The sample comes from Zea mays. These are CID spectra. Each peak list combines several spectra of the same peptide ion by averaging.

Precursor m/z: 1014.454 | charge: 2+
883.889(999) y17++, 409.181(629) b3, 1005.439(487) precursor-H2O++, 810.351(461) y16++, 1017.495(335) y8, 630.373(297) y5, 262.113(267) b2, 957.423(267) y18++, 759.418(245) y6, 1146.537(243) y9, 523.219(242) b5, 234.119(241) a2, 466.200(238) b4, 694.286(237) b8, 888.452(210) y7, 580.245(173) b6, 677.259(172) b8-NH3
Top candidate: NFFGGGGGGMEEEEEQILK, probability 99%
Mods: none
Formula: C87H130N22O32S
Calculated mass: 2026.8942 Da
Backbone bonds with an ion: 12 of 18
Residues whose order the peaks leave open: G9-M10, E15-K19